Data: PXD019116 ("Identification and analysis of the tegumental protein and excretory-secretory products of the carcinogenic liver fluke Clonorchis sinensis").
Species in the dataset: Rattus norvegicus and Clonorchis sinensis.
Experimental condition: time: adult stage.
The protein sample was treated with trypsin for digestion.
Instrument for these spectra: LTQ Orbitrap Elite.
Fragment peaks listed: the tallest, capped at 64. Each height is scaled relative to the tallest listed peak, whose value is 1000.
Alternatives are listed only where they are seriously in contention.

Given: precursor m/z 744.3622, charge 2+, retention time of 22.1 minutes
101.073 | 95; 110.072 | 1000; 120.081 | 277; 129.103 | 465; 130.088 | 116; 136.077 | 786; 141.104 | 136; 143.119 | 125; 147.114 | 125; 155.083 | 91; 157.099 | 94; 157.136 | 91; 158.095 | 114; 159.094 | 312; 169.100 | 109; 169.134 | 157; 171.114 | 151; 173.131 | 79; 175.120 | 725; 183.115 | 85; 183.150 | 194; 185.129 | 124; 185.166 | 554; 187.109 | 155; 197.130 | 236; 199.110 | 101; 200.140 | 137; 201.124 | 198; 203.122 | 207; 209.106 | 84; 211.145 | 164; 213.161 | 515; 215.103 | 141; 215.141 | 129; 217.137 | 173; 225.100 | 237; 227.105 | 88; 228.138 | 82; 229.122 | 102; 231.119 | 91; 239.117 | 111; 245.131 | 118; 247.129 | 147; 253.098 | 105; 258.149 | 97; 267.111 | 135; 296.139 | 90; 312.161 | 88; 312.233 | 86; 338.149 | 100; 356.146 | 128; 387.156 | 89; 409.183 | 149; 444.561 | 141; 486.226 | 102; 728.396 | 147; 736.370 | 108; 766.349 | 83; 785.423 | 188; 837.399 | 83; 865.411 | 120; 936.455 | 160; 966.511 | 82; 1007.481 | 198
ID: VADEAIHEAAYALD
Confidence in the match: 0.75
Measured neutral mass: 1486.710 Da
Explained peaks:
ion	m/z
immonium H	110.072
immonium Y	136.077
a2	143.119
b2	171.114
y2-18	229.122
y2	247.129
a3	258.149
int. HEA	338.149
int. ADEA	387.156
int. HEAA	409.183
b5	486.226
b7	736.370
b8	865.411
b9	936.455
b10	1007.481